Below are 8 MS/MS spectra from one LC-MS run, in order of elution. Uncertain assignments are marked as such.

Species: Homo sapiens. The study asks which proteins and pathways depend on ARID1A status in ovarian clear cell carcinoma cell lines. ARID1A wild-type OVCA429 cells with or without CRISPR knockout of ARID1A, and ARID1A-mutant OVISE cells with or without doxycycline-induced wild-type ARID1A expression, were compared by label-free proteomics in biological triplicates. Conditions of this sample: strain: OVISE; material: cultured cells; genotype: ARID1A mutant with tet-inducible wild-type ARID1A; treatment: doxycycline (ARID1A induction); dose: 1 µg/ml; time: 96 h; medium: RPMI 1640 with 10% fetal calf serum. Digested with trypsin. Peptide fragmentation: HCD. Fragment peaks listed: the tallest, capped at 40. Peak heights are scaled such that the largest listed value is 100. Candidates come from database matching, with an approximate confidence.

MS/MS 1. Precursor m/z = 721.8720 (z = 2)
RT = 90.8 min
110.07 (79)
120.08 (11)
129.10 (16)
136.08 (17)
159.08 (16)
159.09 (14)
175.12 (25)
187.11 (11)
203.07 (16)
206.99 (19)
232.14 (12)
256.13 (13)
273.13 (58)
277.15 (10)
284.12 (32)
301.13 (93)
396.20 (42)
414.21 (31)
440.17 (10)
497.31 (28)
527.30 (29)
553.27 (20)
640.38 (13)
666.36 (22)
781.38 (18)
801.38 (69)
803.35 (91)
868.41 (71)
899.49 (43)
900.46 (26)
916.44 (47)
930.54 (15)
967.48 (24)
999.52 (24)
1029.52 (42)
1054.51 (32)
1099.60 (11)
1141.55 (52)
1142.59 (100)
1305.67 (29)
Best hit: HYLILPSEEEGR
Confidence: 99%
Formula: C64H99N17O21
Error: +6.4 ppm
Bond coverage: 7 of 11
Precursor neutral mass: 1441.729 Da
Peak assignments: Imm-H at 110.07, Imm-Y at 136.08, y1+ at 175.12, y2+ at 232.14, a2+ at 273.13, int YL at 277.15, b2+ at 301.13, b3-H2O+ at 396.20, b3+ at 414.21, b4+ at 527.30, b5+ at 640.38, y7+ at 803.35, y8+ at 916.44, y9+ at 1029.52, y10+ at 1142.59, y11+ at 1305.67

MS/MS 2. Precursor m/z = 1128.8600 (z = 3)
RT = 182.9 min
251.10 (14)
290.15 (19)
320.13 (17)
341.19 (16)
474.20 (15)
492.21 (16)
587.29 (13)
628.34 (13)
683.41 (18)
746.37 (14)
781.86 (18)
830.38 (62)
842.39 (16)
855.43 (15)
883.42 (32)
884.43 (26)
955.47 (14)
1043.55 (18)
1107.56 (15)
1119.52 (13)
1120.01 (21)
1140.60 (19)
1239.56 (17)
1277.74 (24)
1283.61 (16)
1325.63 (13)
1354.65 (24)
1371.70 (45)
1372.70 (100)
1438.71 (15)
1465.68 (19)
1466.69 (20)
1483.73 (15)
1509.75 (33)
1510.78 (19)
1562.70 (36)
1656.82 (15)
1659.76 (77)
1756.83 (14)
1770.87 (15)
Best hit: SYSATIQAFQQIAADEPPPEGC[Carbamidomethyl]NSFFSVHGK isolated at M+1
Confidence: 55%
Precursor neutral mass: 3383.558 Da (M+1 peak)
Peak assignments: b2+ at 251.10, b3-H2O+ at 320.13, y3+ at 341.19, b5-H2O+ at 492.21, y14++ at 781.86, y15++ at 830.38, y11+ at 1239.56, y14+ at 1562.70, y15+ at 1659.76

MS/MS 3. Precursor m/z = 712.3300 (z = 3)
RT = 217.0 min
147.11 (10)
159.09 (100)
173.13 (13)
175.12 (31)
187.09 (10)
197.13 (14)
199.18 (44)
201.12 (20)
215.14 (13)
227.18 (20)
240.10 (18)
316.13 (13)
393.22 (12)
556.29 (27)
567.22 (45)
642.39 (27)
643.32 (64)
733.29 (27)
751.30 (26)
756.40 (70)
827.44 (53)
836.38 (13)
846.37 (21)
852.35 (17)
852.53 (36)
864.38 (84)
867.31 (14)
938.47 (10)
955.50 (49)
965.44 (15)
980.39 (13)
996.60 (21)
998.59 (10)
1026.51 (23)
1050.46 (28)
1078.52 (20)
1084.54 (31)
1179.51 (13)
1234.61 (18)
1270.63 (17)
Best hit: HGEQDPSLWEQALSYFAR isolated at M+1
Confidence: 90%
Formula: C96H136N26O30
Bond coverage: 11 of 17
Precursor neutral mass: 2133.968 Da (M+1 peak)
Peak assignments: Imm-W at 159.09, int SL-CO at 173.13, y1+ at 175.12, int SL at 201.12, int WE at 316.13, y3+ at 393.22, y4+ at 556.29, b5+ at 567.22, y5+ at 643.32, b7-H2O+ at 733.29, b7+ at 751.30, y6+ at 756.40, y7+ at 827.44, a8+ at 836.38, b8-H2O+ at 846.37, b8+ at 864.38, y8-NH3+ at 938.47, y8+ at 955.50, b9+ at 1050.46, y9+ at 1084.54, b10+ at 1179.51, y10+ at 1270.63

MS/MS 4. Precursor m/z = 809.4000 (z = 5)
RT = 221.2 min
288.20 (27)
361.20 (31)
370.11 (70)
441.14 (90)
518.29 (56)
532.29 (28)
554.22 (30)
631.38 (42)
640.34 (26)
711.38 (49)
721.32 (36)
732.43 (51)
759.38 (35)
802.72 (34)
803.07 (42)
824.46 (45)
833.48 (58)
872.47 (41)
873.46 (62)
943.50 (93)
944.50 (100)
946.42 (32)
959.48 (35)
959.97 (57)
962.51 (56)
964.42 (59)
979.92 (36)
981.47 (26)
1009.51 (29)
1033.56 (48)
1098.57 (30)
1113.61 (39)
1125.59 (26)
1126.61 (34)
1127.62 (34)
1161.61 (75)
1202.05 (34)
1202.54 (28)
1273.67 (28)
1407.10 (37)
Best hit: EELDKYWSQQIEESTTVVTTQSAEVGAAETTLTELR
Confidence: 60%
Precursor neutral mass: 4041.964 Da
Peak assignments: y2+ at 288.20, y4+ at 518.29, y5+ at 631.38, y6+ at 732.43, y7+ at 833.48, y8-H2O+ at 944.50, b7-H2O+ at 946.42, y8+ at 962.51, y9+ at 1033.56, y11+ at 1161.61

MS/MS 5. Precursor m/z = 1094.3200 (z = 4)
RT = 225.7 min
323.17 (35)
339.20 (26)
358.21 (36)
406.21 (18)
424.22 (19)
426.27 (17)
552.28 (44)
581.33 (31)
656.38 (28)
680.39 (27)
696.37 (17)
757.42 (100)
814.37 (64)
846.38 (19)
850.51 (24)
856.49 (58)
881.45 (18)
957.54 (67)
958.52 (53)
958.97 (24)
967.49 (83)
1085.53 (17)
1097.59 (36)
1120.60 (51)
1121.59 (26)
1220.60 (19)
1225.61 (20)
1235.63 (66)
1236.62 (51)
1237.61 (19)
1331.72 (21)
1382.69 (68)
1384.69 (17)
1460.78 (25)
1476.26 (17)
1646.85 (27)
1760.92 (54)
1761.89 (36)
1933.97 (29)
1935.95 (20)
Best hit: SPLKPLPLEEQVEWNPQLLEVPPQTQFDYTVTNLAGGPK isolated at M+1
Confidence: 45%
Competing matches: SPLKPLPLEEQVEWN[Deamidated]PQLLEVPPQTQFDYTVTNLAGGPK, 30%; SPLKPLPLEEQVEWNPQ[Deamidated]LLEVPPQTQFDYTVTNLAGGPK, 10%; SPLKPLPLEEQ[Deamidated]VEWNPQLLEVPPQTQFDYTVTNLAGGPK, 5%
Precursor neutral mass: 4373.251 Da (M+1 peak)
Peak assignments, assuming the first: int PPQ at 323.17, int PQL at 339.20, y4+ at 358.21, int PPQT at 424.22, b4+ at 426.27, int PPQTQ at 552.28, int PQLLE at 581.33, y7+ at 656.38, y8+ at 757.42, y9+ at 856.49, y10+ at 957.54, y18-NH3++ at 958.97, y18++ at 967.49, b19-H2O++ at 1097.59, y11+ at 1120.60, y12+ at 1235.63, y13+ at 1382.69, b15+ at 1760.92, y18+ at 1933.97

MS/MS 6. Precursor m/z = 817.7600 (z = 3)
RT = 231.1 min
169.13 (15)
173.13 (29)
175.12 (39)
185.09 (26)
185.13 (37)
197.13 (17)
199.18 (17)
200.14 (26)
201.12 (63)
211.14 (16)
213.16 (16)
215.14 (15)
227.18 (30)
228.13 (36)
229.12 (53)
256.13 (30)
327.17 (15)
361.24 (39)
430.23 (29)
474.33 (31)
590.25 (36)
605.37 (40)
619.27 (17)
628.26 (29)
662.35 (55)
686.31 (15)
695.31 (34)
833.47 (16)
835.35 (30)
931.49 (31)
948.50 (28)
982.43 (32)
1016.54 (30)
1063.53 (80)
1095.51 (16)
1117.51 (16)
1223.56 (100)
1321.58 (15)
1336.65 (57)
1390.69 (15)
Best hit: ALSGGLYPVSAVLC[Carbamidomethyl]DDDIMLTIK
Confidence: 99%
Formula: C108H179N25O35S2
Error: +5.9 ppm
Bond coverage: 11 of 22
Precursor neutral mass: 2450.258 Da
Peak assignments: int PV-CO at 169.13, int LS-CO at 173.13, b2+ at 185.13, int PV at 197.13, int LS at 201.12, int VL at 213.16, int LT at 215.14, int GGL at 228.13, int DI at 229.12, y3+ at 361.24, y4+ at 474.33, y5+ at 605.37, b7+ at 662.35, y7+ at 833.47, y8-NH3+ at 931.49, y8+ at 948.50, b11+ at 1016.54, y9+ at 1063.53, y10+ at 1223.56, y11+ at 1336.65

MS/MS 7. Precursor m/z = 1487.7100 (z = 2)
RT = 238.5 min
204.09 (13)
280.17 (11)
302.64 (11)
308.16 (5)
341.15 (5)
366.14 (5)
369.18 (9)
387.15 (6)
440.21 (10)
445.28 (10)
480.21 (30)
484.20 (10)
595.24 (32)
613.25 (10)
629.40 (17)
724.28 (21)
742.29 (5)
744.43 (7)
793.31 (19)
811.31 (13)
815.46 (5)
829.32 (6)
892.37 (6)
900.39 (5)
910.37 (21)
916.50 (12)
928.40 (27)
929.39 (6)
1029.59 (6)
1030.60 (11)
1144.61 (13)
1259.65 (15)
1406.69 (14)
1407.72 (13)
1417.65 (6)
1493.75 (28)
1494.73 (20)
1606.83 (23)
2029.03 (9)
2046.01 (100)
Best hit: EPVGDDESVPENVLSFDDLTADALANLK isolated at M+1
Confidence: 90%
Formula: C128H201N31O50
Bond coverage: 14 of 27
Precursor neutral mass: 2973.405 Da (M+1 peak)
Peak assignments: b3-H2O+ at 308.16, int PEN at 341.15, int PVGD at 369.18, int VGDD at 387.15, int VPEN at 440.21, y4+ at 445.28, b5-H2O+ at 480.21, int PVGDD at 484.20, b6-H2O+ at 595.24, b6+ at 613.25, y6+ at 629.40, b7-H2O+ at 724.28, b7+ at 742.29, y7+ at 744.43, b8-H2O+ at 811.31, y8+ at 815.46, b8+ at 829.32, a9+ at 900.39, b9-H2O+ at 910.37, y9+ at 916.50, b9+ at 928.40, y10+ at 1029.59, y11+ at 1144.61, y12+ at 1259.65, y14+ at 1493.75, y15+ at 1606.83, y19-NH3+ at 2029.03, y19+ at 2046.01

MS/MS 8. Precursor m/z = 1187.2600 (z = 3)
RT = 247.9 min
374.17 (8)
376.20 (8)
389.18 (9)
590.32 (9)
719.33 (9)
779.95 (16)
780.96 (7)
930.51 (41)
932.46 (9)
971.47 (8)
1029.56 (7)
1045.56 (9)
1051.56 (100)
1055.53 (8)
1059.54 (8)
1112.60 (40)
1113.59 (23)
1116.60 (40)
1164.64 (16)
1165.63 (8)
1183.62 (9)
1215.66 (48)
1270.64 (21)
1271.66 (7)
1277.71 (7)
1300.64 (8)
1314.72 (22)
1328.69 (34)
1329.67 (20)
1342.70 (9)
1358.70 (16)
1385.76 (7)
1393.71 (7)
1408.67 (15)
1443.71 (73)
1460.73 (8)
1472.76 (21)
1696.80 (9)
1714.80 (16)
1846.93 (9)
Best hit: TGTESSRPNTALLDPSSPEFSAVVSVGDWLQAIK
Confidence: 90%
Formula: C156H247N41O54
Error: -7.3 ppm
Bond coverage: 10 of 33
Precursor neutral mass: 3558.758 Da
Peak assignments: int PEF at 374.17, b7+ at 719.33, y8+ at 930.51, y9+ at 1029.56, y10+ at 1116.60, y11+ at 1215.66, y12+ at 1314.72, b13+ at 1328.69, y13+ at 1385.76, b14+ at 1443.71, b17-H2O+ at 1696.80, b17+ at 1714.80